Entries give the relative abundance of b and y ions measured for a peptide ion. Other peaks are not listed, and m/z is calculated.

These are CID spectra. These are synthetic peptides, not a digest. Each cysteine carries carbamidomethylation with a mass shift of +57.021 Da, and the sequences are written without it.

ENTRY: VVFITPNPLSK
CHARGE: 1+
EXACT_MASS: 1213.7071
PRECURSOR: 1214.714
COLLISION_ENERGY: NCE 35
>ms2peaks
    (346.213, 1%) "b3"
    (347.229, 1%) "y3"
    (444.282, 27%) "y4"
    (459.297, 2%) "b4"
    (558.325, 3%) "y5"
    (560.344, 4%) "b5"
    (655.377, 100%) "y6"
    (657.397, 1%) "b6"
    (756.425, 34%) "y7"
    (771.440, 4%) "b7"
    (868.493, 2%) "b8"
    (869.509, 11%) "y8"
    (981.577, 4%) "b9"
    (1016.578, 31%) "y9"
    (1068.609, 5%) "b10"
    (1115.646, 2%) "y10"
END

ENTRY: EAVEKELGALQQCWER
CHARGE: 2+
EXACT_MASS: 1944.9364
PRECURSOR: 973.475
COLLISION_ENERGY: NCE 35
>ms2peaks
    (300.155, 1%) "b3"
    (304.162, 1%) "y2"
    (429.198, 4%) "b4"
    (464.243, 1%) "b9++"
    (490.241, 8%) "y3"
    (520.785, 1%) "b10++"
    (545.759, 1%) "y8++"
    (557.293, 5%) "b5"
    (574.269, 1%) "y9++"
    (584.814, 1%) "b11++"
    (630.811, 1%) "y10++"
    (650.271, 23%) "y4"
    (686.336, 17%) "b6"
    (695.333, 1%) "y11++"
    (759.380, 33%) "y12++"
    (778.330, 27%) "y5"
    (799.420, 21%) "b7"
    (821.898, 1%) "b14++"
    (823.901, 22%) "y13++"
    (856.441, 7%) "b8"
    (873.436, 16%) "y14++"
    (886.420, 1%) "b15++"
    (906.389, 43%) "y6"
    (908.954, 14%) "y15++"
    (927.478, 11%) "b9"
    (1019.473, 40%) "y7"
    (1040.562, 13%) "b10"
    (1090.510, 28%) "y8"
    (1147.531, 100%) "y9"
    (1168.621, 9%) "b11"
    (1260.615, 56%) "y10"
    (1296.679, 6%) "b12"
    (1389.658, 48%) "y11"
    (1456.710, 3%) "b13"
    (1517.753, 7%) "y12"
    (1642.789, 2%) "b14"
    (1646.796, 3%) "y13"
    (1745.864, 1%) "y14"
    (1771.832, 6%) "b15"
    (1816.901, 1%) "y15"
END

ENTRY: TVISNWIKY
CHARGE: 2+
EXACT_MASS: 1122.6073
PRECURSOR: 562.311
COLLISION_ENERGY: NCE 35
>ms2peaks
    (182.081, 14%) "y1"
    (201.123, 26%) "b2"
    (305.173, 1%) "y4++"
    (310.176, 39%) "y2"
    (314.207, 7%) "b3"
    (362.195, 1%) "y5++"
    (401.239, 2%) "b4"
    (405.711, 1%) "y6++"
    (423.260, 8%) "y3"
    (462.253, 20%) "y7++"
    (471.774, 7%) "b8++"
    (511.787, 1%) "y8++"
    (515.282, 2%) "b5"
    (609.340, 4%) "y4"
    (701.362, 8%) "b6"
    (723.382, 6%) "y5"
    (810.414, 30%) "y6"
    (814.446, 37%) "b7"
    (923.499, 100%) "y7"
    (942.541, 29%) "b8"
END

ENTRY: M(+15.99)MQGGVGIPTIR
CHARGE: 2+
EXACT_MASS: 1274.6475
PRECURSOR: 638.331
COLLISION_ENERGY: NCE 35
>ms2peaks
    (279.083, 6%) "b2"
    (288.203, 1%) "y2"
    (378.242, 1%) "y7++"
    (389.251, 4%) "y3"
    (407.142, 6%) "b3"
    (435.264, 1%) "y9++"
    (464.163, 3%) "b4"
    (486.303, 100%) "y4"
    (499.293, 3%) "y10++"
    (564.813, 2%) "y11++"
    (599.388, 7%) "y5"
    (620.253, 36%) "b6"
    (656.409, 43%) "y6"
    (677.275, 3%) "b7"
    (755.477, 8%) "y7"
    (790.359, 52%) "b8"
    (812.499, 8%) "y8"
    (869.520, 16%) "y9"
    (887.411, 1%) "b9"
    (988.459, 1%) "b10"
    (997.579, 26%) "y10"
    (1101.543, 4%) "b11"
    (1128.619, 1%) "y11"
END

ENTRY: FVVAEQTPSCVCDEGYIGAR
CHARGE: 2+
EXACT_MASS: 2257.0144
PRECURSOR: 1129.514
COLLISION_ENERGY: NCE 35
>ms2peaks
    (346.213, 1%) "b3"
    (416.262, 6%) "y4"
    (417.250, 2%) "b4"
    (546.292, 7%) "b5"
    (570.261, 2%) "y10++"
    (579.325, 3%) "y5"
    (636.346, 11%) "y6"
    (650.276, 1%) "y11++"
    (674.351, 7%) "b6"
    (742.319, 4%) "y13++"
    (765.389, 8%) "y7"
    (775.398, 26%) "b7"
    (792.843, 3%) "y14++"
    (856.872, 5%) "y15++"
    (872.451, 2%) "b8"
    (880.416, 11%) "y8"
    (921.393, 5%) "y16++"
    (956.912, 17%) "y17++"
    (959.483, 3%) "b9"
    (1006.446, 8%) "y18++"
    (1040.447, 21%) "y9"
    (1055.980, 4%) "y19++"
    (1119.514, 2%) "b10"
    (1139.515, 8%) "y10"
    (1218.582, 9%) "b11"
    (1299.546, 5%) "y11"
    (1378.613, 3%) "b12"
    (1386.578, 5%) "y12"
    (1483.630, 100%) "y13"
    (1493.640, 3%) "b13"
    (1584.678, 28%) "y14"
    (1622.682, 4%) "b14"
    (1679.704, 2%) "b15"
    (1712.737, 5%) "y15"
    (1841.779, 2%) "y16"
    (1842.767, 6%) "b16"
    (1955.851, 11%) "b17"
END

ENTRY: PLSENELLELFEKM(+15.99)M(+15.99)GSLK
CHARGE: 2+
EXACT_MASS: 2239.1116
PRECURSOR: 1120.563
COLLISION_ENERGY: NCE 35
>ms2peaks
    (347.229, 2%) "y3"
    (404.250, 6%) "y4"
    (427.219, 8%) "b4"
    (541.262, 8%) "b5"
    (551.286, 7%) "y5"
    (608.309, 2%) "y10++"
    (670.304, 23%) "b6"
    (698.321, 24%) "y6"
    (729.373, 2%) "y12++"
    (783.388, 23%) "b7"
    (785.915, 2%) "y13++"
    (826.416, 36%) "y7"
    (845.424, 5%) "b14++"
    (850.436, 6%) "y14++"
    (896.472, 22%) "b8"
    (907.457, 19%) "y15++"
    (918.942, 4%) "b15++"
    (955.459, 31%) "y8"
    (971.979, 8%) "y16++"
    (990.968, 13%) "b17++"
    (1015.495, 44%) "y17++"
    (1025.515, 53%) "b9"
    (1072.037, 14%) "y18++"
    (1102.527, 100%) "y9"
    (1138.599, 33%) "b10"
    (1215.611, 50%) "y10"
    (1285.667, 18%) "b11"
    (1344.654, 59%) "y11"
    (1414.710, 26%) "b12"
    (1457.738, 36%) "y12"
    (1542.805, 13%) "b13"
    (1570.822, 17%) "y13"
    (1689.840, 7%) "b14"
    (1699.865, 5%) "y14"
    (1813.907, 4%) "y15"
    (1836.876, 4%) "b15"
    (1893.897, 2%) "b16"
    (1942.950, 1%) "y16"
    (1980.929, 1%) "b17"
END

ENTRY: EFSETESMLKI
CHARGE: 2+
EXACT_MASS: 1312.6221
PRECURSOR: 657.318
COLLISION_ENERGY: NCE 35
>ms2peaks
    (260.197, 34%) "y2"
    (277.118, 4%) "b2"
    (296.180, 1%) "y5++"
    (364.150, 2%) "b3"
    (373.281, 10%) "y3"
    (411.225, 1%) "y7++"
    (475.747, 1%) "y8++"
    (493.193, 3%) "b4"
    (504.321, 9%) "y4"
    (519.263, 4%) "y9++"
    (591.353, 100%) "y5"
    (591.771, 100%) "b10++"
    (594.241, 3%) "b5"
    (720.396, 11%) "y6"
    (723.283, 5%) "b6"
    (810.315, 1%) "b7"
    (821.444, 22%) "y7"
    (941.356, 5%) "b8"
    (950.486, 6%) "y8"
    (1037.518, 41%) "y9"
    (1054.440, 34%) "b9"
    (1182.535, 4%) "b10"
    (1184.587, 1%) "y10"
END

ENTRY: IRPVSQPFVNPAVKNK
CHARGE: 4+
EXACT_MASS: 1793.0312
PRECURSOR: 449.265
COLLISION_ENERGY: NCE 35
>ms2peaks
    (131.081, 1%) "y2++"
    (147.113, 1%) "y1"
    (184.126, 1%) "b3++"
    (187.124, 1%) "y5+++"
    (195.129, 1%) "y3++"
    (219.475, 1%) "y6+++"
    (233.660, 1%) "b4++"
    (257.489, 1%) "y7+++"
    (261.156, 1%) "y2"
    (270.192, 1%) "b2"
    (277.176, 4%) "b5++"
    (280.182, 1%) "y5++"
    (290.512, 1%) "y8+++"
    (328.708, 1%) "y6++"
    (339.534, 1%) "y9+++"
    (341.206, 24%) "b6++"
    (367.245, 1%) "b3"
    (371.885, 38%) "y10+++"
    (385.730, 1%) "y7++"
    (389.732, 1%) "b7++"
    (414.572, 1%) "y11+++"
    (435.264, 4%) "y8++"
    (443.582, 1%) "y12+++"
    (463.266, 1%) "b8++"
    (466.314, 4%) "b4"
    (488.319, 1%) "y4"
    (508.798, 4%) "y9++"
    (508.956, 4%) "y14+++"
    (512.801, 1%) "b9++"
    (553.346, 2%) "b5"
    (557.324, 100%) "y10++"
    (559.356, 1%) "y5"
    (618.348, 1%) "b11++"
    (621.354, 1%) "y11++"
    (656.409, 1%) "y6"
    (664.870, 1%) "y12++"
    (681.404, 9%) "b6"
    (703.401, 1%) "b13++"
    (714.404, 1%) "y13++"
    (762.930, 1%) "y14++"
    (767.449, 1%) "b14++"
    (770.452, 1%) "y7"
    (869.520, 1%) "y8"
    (925.525, 1%) "b8"
END

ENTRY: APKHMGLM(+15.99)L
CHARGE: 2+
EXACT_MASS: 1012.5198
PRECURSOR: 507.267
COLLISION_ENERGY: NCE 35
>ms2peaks
    (169.097, 5%) "b2"
    (279.137, 25%) "y2"
    (283.149, 1%) "b5++"
    (297.192, 7%) "b3"
    (311.660, 1%) "b6++"
    (359.175, 1%) "y6++"
    (368.202, 8%) "b7++"
    (392.221, 7%) "y3"
    (423.222, 11%) "y7++"
    (434.251, 4%) "b4"
    (441.720, 100%) "b8++"
    (449.243, 12%) "y4"
    (471.749, 56%) "y8++"
    (565.292, 21%) "b5"
    (580.283, 12%) "y5"
    (622.313, 5%) "b6"
    (717.342, 24%) "y6"
    (735.397, 29%) "b7"
    (845.437, 13%) "y7"
    (882.432, 1%) "b8"
    (942.490, 1%) "y8"
END